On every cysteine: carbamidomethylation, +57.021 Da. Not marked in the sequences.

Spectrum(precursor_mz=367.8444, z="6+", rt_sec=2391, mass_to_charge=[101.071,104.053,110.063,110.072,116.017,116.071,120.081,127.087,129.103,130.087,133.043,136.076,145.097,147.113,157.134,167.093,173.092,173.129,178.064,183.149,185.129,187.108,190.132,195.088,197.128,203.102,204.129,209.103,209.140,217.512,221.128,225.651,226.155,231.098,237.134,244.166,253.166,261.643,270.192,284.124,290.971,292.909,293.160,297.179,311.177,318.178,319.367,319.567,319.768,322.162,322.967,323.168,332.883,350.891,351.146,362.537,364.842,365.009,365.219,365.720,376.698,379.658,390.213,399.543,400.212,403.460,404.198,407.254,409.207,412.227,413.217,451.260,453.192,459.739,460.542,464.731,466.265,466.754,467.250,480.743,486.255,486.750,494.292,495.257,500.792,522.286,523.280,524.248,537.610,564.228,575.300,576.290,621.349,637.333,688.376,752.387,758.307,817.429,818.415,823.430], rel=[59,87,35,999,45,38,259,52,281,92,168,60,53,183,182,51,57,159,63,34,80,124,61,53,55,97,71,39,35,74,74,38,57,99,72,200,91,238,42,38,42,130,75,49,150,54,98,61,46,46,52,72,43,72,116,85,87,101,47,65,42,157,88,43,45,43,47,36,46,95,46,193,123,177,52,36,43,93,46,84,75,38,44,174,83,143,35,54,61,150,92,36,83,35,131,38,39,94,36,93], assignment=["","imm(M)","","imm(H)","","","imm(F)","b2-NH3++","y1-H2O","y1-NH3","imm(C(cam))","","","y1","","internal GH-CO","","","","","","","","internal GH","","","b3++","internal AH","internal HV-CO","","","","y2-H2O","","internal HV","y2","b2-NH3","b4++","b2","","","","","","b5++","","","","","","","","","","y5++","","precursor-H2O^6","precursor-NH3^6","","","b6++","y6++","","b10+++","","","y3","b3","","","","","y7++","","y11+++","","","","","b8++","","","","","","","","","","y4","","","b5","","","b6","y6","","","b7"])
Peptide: LRHDVMAHVHTFGHCCPK, 99%
Modifications: only the fixed ones
Theoretical neutral mass: 2201.0193 Da
Explained intensity: 49%
Bonds covered: 15 of 17
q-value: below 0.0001
Measured neutral mass: 2201.023 Da

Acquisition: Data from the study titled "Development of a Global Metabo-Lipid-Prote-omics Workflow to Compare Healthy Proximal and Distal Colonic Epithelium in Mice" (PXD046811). The sample material stems from Mus musculus. Sample details: genotype: wild type; health: healthy. Proteolysis: trypsin. MS/MS on Q Exactive HF-X, fragmentation by HCD.